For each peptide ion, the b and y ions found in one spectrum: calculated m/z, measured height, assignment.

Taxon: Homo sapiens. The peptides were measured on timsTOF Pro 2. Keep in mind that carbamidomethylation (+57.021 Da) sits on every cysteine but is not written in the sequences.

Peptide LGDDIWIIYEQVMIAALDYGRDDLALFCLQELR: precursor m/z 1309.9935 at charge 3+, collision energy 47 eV
288.2030 884 y2
514.2507 403 b5
700.3301 211 b6
813.4141 211 b7
965.4873 230 y7
1120.0624 461 y19++
1149.6085 192 y9
1262.6925 634 y10
1346.6627 230 b11
1355.6882 423 y23++
1390.1860 999 b24++
1445.7311 480 b12
1482.2466 615 b26++
1501.7412 211 y25++
1558.2832 269 y26++

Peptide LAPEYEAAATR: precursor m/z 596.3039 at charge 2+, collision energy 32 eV
276.1666 75 y2
347.2037 322 y3
411.2238 142 b4
418.2408 352 y4
489.2780 748 y5
574.2872 153 b5
618.3206 876 y6
703.3297 82 b6
774.3668 90 b7
781.3839 999 y7
910.4265 471 y8
1007.4792 415 y9
1078.5164 94 y10

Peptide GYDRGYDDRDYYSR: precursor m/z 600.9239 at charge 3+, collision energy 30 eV
430.2065 999 y6++
487.7200 598 y7++
588.2776 79 y4
655.2758 184 y10++
703.3046 256 y5
712.3049 296 b6
827.3318 270 b7

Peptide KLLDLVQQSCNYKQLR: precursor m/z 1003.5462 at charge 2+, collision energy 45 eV
355.2704 147 b3
416.2616 338 y3
470.2973 999 b4
544.3566 353 y4
583.3813 147 b5
682.4498 661 b6
707.4199 529 y5
981.4935 162 y7
1025.5990 661 b9
1068.5255 176 y8
1196.5841 470 y9
1324.6427 294 y10
1423.7111 147 y11
1536.7952 838 y12

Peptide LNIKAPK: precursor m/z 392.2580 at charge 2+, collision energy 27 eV
228.1343 384 b2
244.1656 999 y2
315.2027 815 y3
341.2183 400 b3
443.2976 753 y4
469.3133 353 b4
540.3504 553 b5
556.3817 461 y5
670.4246 169 y6